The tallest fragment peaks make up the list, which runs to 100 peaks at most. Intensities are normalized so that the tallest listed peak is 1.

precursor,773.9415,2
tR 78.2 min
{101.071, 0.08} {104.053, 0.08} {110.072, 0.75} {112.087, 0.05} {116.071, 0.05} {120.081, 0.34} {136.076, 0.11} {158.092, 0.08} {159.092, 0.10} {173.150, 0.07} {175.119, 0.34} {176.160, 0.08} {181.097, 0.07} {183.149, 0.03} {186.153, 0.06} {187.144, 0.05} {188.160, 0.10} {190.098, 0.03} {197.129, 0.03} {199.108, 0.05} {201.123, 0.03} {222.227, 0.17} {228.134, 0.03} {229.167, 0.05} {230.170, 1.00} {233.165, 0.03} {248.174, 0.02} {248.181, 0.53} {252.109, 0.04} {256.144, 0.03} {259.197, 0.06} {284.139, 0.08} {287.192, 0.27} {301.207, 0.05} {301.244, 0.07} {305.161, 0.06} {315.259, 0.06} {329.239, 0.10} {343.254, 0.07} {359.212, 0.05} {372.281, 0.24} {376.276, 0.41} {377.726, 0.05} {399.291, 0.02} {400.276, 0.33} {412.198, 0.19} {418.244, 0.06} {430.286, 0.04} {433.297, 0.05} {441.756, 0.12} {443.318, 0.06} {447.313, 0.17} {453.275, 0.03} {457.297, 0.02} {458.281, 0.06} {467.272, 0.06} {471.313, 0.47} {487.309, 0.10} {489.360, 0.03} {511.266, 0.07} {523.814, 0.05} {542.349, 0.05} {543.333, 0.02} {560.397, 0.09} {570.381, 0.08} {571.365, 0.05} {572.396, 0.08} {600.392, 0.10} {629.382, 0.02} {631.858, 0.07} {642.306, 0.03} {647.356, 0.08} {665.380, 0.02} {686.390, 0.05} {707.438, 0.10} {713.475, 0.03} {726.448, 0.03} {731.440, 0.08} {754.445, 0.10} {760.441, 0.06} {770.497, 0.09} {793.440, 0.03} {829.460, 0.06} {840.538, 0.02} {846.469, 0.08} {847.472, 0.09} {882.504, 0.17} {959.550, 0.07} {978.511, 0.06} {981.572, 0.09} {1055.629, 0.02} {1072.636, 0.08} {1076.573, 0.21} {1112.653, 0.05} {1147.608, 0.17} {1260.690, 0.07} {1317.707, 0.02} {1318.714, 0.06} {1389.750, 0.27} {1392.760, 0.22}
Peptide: (tmt)-GIAPWQVMLFR (0.99)
Modified residues: a TMT 6/10/11-plex tag on the N-terminus | Chemical formula: C71[13C]4H116N17[15N]O15S | Precursor error: -0.5 ppm | Precursor neutral mass: 1545.868 Da | Order not shown by the fragments: P4-W5, M8-F10
Identified fragments: 230.17 (cleaved tag), 471.31 (b3), 120.08 (imm. F), 175.12 (y1), 400.28 (b2), 287.19 (b1), 372.28 (a2), 1076.57 (y8), 412.20 (int. PWQ), 882.50 (b6), 1147.61 (y9), 159.09 (imm. W), 754.45 (b5), 981.57 (b7), 101.07 (imm. Q), 158.09 (y1-NH3), 104.05 (imm. M), 1260.69 (y10), 511.27 (int. PWQV), 418.24 (y3-NH3), 259.20 (a1), 305.16 (y2-NH3), 443.32 (a3), 112.09 (imm. R-NH3), 642.31 (int. PWQVM), 793.44 (y6), 726.45 (a5), 665.38 (y5)

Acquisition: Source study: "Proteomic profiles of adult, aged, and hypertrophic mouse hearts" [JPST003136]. Derived from Mus musculus. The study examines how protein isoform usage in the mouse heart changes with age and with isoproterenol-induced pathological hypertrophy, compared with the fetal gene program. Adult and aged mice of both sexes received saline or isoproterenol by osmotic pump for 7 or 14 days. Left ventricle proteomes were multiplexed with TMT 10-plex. Sample details: strain: C57BL/6J; material: heart left ventricle. For digestion, trypsin was used. Recorded with HCD fragmentation (instrument: Q Exactive).